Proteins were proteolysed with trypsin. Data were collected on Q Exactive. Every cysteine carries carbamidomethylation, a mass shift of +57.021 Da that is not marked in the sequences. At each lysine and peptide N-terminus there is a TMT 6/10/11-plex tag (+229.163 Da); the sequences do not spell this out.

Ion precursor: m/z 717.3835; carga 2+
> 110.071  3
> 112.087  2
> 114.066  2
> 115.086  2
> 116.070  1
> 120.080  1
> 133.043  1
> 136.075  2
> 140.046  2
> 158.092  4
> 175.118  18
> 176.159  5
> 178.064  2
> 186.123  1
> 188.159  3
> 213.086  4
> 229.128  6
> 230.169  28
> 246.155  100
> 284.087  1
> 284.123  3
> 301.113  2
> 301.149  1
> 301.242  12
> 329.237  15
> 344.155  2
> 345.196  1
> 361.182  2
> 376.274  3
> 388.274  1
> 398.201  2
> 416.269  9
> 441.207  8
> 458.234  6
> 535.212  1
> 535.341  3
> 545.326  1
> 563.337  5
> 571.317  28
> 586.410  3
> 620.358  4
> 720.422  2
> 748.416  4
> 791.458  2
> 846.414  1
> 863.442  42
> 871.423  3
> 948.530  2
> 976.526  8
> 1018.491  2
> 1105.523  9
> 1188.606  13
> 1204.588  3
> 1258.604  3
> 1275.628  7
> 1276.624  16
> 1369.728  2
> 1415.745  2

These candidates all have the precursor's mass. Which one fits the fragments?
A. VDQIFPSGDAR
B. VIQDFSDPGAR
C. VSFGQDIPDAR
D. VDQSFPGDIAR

C
Matches (b and y ions) = 6 for A, 5 for B, 16 for C and 5 for D.

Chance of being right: 99%
Peak identities: 246.155: y2, 863.442: b6, 230.169: intact tag, 571.317: y5, 175.118: y1, 329.237: b1, 1188.606: b9, 301.242: a1, 1105.523: y10, 416.269: b2, 441.207: y4-NH3, 976.526: b7, 458.234: y4, 229.128: y2-NH3, 563.337: b3, 620.358: b4, 158.092: y1-NH3, 213.086: int(PD), 748.416: b5, 871.423: y8, 284.123: int(PDA), 535.341: a3, 1018.491: y9, 112.087: Imm-R-NH3, 344.155: y3-NH3, 720.422: a5, 301.113: int(GQD), 948.530: a7, 361.182: y3, 388.274: a2, 120.080: Imm-F, 545.326: b3-H2O, 846.414: b6-NH3